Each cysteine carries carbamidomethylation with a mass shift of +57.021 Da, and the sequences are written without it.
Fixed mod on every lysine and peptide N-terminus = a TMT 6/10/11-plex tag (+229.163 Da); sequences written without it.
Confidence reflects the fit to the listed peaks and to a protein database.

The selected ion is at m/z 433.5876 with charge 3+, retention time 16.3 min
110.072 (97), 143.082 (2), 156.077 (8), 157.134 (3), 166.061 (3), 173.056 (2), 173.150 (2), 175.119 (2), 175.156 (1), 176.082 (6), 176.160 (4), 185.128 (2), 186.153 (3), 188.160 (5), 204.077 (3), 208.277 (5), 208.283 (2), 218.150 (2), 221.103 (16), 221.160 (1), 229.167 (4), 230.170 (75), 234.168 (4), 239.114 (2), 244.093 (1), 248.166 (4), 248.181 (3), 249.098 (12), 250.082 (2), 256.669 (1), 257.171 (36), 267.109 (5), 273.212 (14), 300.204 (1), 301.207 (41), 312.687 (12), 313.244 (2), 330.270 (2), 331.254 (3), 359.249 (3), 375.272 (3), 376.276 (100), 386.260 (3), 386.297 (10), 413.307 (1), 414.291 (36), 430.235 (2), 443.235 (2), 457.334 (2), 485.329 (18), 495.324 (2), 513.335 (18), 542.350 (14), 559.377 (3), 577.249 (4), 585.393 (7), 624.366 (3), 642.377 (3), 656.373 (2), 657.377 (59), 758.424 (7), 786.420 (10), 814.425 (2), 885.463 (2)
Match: AIAGDEHK, probability 99%
Mods: only the fixed ones; Calculated monoisotopic mass: 1297.7396 Da; Intensity explained: 84%; Cleavages seen: 7 of 7; Organism: Homo sapiens; Neutral mass: 1297.741 Da; Residues the ladder does not order: none
What each peak is: 110.072 immonium H, 157.134 int IA-CO, 173.056 int GD, 185.128 int IA, 230.170 intact tag, 239.114 int EH-CO, 244.093 int AGD, 249.098 int EH-H2O, 257.171 y2++, 267.109 int EH, 273.212 a1, 301.207 b1, 312.687 y3-H2O++, 359.249 y1-NH3, 376.276 y1, 386.297 a2, 414.291 b2, 443.235 y6++, 457.334 a3, 485.329 b3, 495.324 y2-H2O, 513.335 y2, 542.350 b4, 624.366 y3-H2O, 642.377 y3, 657.377 b5, 758.424 a6, 786.420 b6, 814.425 y5, 885.463 y6

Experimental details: The material is from Homo sapiens. Conditions of this sample: run type: fraction series; material: cells; fraction: 3. Enzymatic digestion was performed using trypsin. MS2 spectra: HCD, acquired on Q Exactive HF.